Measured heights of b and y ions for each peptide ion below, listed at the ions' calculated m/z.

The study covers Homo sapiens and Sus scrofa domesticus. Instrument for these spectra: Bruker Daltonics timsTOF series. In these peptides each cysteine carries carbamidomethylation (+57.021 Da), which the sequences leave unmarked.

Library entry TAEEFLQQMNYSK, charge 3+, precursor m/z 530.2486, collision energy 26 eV
234.14	46	y2
302.13	49	b3
397.21	57	y3
431.18	62	b4
506.25	30	y8^2+
511.25	57	y4
578.25	80	b5
642.29	62	y5
644.31	33	y10^2+
691.33	100	b6
770.35	58	y6
819.39	16	b7
898.41	74	y7
947.45	14	b8

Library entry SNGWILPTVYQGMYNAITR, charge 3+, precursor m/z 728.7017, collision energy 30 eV
202.08	8	b2
369.20	100	y6^2+
460.29	35	y4
463.23	58	y8^2+
527.26	68	y9^2+
558.27	49	b5
574.33	32	y5
671.35	57	b6
737.39	52	y6
757.38	81	y13^2+
813.92	41	y14^2+
868.43	58	y7
869.45	48	b8
925.46	24	y8
963.50	48	y16^2+
968.52	35	b9
992.01	68	y17^2+
1053.51	47	y9
1216.58	30	y10
1316.66	73	b12

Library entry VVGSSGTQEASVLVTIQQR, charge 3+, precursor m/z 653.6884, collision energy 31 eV
431.24	55	y3
487.25	63	b6
544.32	41	y4
645.37	80	y5
744.44	68	y6
765.42	100	y14^2+
857.52	93	y7
1003.47	62	b11

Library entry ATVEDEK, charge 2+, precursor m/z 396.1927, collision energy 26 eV
276.16	52	y2
391.18	100	y3
520.22	91	y4
619.29	44	y5
720.34	25	y6

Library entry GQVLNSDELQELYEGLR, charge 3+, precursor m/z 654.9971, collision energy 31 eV
285.16	56	b3
288.20	14	y2
345.22	58	y3
474.27	100	y4
504.26	48	y8^2+
512.28	28	b5
637.33	58	y5
750.41	38	y6
843.38	29	b8
879.46	16	y7
956.47	43	b9
1007.52	32	y8
1213.57	39	b11

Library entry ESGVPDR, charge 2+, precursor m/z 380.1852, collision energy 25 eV
290.15	52	y2
387.20	100	y3
486.27	40	y4
543.29	92	y5
630.32	65	y6

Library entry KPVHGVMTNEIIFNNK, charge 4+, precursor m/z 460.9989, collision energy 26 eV
261.16	38	y2
309.69	57	b6^2+
375.20	100	y3
375.21	33	b7^2+
462.28	34	b4
482.76	49	b9^2+
519.30	14	b5
522.27	38	y4
547.28	38	b10^2+
618.37	39	b6
635.35	40	y5
748.44	29	y6
749.41	17	b7
850.46	32	b8
964.50	29	b9
1093.55	19	b10

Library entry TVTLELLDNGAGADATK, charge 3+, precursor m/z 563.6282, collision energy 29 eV
217.62	10	y4^2+
302.17	60	b3
319.20	64	y3
415.26	66	b4
434.22	76	y4
505.26	96	y5
516.75	57	y11^2+
544.30	100	b5
562.28	92	y6
573.29	33	y12^2+
633.32	30	y7
690.34	62	y8
694.36	60	y14^2+
804.38	65	y9
919.41	59	y10
1056.56	52	b10
1145.58	11	y12

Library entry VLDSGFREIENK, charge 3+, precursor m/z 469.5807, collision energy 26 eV
261.16	30	y2
390.20	25	y3
540.28	43	y9^2+
597.79	57	y10^2+
632.32	29	y5
654.33	100	y11^2+
935.49	25	y7
992.52	22	y8
1079.55	36	y9

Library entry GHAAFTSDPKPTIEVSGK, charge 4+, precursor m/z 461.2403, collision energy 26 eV
204.13	97	y2
266.12	76	b3
291.17	50	y3
337.16	80	b4
390.23	25	y4
415.73	76	y8^2+
479.78	65	y9^2+
484.23	23	b5
519.28	76	y5
528.31	70	y10^2+
605.80	47	b12^2+
632.36	55	y6
733.41	100	y7
787.34	59	b8
830.46	87	y8
958.56	9	y9

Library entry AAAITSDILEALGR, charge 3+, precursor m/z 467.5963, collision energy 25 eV
327.20	26	b4
345.22	75	y3
416.26	35	y4
428.25	21	b5
545.30	88	y5
630.31	20	b7
658.39	100	y6
743.39	22	b8
771.47	21	y7
886.50	24	y8
973.53	15	y9
1074.58	22	y10

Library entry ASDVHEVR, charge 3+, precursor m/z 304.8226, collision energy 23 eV
270.65	50	y4^2+
274.19	29	y2
320.18	27	y5^2+
377.70	35	y6^2+
403.23	57	y3
421.21	37	y7^2+
540.29	100	y4
639.36	32	y5
754.38	23	y6

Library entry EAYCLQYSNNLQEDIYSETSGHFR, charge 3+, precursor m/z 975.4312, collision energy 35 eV
524.18	28	b4
542.25	42	y9^2+
637.27	27	b5
704.35	19	y6
720.82	51	y12^2+
765.32	32	b6
784.85	44	y13^2+
841.39	28	y14^2+
898.42	25	y15^2+
920.42	25	y8
928.39	37	b7
998.95	42	y17^2+
1015.42	17	b8
1080.49	66	y18^2+
1083.49	18	y9
1144.51	100	y19^2+
1201.06	26	y20^2+
1281.07	24	y21^2+